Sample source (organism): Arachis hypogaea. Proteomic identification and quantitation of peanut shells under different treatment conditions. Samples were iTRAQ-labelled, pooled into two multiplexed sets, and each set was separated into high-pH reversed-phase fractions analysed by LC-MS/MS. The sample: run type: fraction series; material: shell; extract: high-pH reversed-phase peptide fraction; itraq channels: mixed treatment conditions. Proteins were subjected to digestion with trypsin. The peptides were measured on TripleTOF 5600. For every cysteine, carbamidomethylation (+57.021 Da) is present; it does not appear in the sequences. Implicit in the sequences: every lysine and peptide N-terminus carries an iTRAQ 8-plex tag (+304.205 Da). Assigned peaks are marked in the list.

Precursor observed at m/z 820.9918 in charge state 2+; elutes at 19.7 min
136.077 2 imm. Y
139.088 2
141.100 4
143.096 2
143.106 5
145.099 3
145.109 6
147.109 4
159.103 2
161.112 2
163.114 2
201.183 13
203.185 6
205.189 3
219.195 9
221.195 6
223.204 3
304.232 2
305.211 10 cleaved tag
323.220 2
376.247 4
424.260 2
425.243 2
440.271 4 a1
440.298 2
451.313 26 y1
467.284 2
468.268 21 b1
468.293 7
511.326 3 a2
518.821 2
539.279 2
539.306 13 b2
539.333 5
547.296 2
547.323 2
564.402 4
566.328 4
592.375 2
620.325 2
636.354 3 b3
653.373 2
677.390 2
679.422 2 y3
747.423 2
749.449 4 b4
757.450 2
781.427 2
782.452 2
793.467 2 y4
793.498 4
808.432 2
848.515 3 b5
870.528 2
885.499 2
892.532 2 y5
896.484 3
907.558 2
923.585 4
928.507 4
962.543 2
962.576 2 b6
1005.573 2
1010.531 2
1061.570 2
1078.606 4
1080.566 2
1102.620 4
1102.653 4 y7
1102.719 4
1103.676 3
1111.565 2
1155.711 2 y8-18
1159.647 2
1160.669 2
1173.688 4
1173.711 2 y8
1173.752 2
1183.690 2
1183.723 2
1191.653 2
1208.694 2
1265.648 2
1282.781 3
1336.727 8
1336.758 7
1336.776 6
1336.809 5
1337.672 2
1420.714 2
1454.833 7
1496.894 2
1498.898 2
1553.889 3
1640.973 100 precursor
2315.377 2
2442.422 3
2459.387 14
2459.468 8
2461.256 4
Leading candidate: YAPIVNIDK 99%
Modified residues: only the fixed ones | Molecular formula: C62[13C]14H125N17[15N]2O20 | Monoisotopic mass: 1639.9759 Da | Mass error: -4.2 ppm | Backbone bonds with an ion: 7 of 8 | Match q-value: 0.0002 | Precursor neutral mass: 1639.969 Da | Residues whose order the peaks leave open: I7-D8